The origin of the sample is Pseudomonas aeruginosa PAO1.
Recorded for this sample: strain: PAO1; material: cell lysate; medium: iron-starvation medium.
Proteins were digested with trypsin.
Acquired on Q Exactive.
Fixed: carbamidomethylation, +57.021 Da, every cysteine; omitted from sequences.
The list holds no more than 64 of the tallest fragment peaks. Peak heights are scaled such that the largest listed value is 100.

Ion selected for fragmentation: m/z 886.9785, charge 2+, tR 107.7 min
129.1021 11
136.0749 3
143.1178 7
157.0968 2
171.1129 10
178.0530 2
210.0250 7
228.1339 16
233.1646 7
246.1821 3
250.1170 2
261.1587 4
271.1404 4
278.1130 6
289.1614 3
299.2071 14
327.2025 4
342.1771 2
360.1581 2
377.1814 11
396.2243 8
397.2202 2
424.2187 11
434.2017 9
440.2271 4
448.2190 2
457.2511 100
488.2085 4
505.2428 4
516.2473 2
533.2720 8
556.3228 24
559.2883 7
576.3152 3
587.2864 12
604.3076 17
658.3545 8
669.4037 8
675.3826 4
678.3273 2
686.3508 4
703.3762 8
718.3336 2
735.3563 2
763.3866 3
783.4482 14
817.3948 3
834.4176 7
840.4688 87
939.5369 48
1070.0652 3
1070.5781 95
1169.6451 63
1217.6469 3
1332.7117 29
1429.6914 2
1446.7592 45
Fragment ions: y3 +GGR (289.1614), y5 +PA (457.2511), y6 +V (556.3228), y7 +I (669.4037), y8 +N (783.4482), y9 +G (840.4688), y10 +V (939.5369), y11 +M (1070.5781), y12 +V (1169.6451), y13 +Y (1332.7117), y14 +N (1446.7592), b2 +AV (171.1129), b3 +G (228.1339), b4 +V (327.2025), b6 +NY (604.3076), b7 +V (703.3762), b8 +M (834.4176), y5-17 (440.2271), b5-17 (424.2187), b6-17 (587.2864), b7-17 (686.3508), b8-17 (817.3948), a2 (143.1178), a4 (299.2071), a6 (576.3152), a7 (675.3826), int VG-28 (129.1021), int VG (157.0968), int NY-28 (250.1170), int GVN (271.1404), int NY (278.1130), int VNY (377.1814), int GVNY (434.2017), imm Y (136.0749)
Ranking:
#1 AVGVNYVMVGNIVPAGGR [0.99]
Modified residues: none | Chemical formula: C78H129N23O22S | Monoisotopic mass: 1771.9403 Da | Matched intensity: 88% | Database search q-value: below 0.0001 | Organism: Pseudomonas aeruginosa | Observed mass: 1771.942 Da | Residues whose order the peaks leave open: A1-V2, P14-A15, G16-R18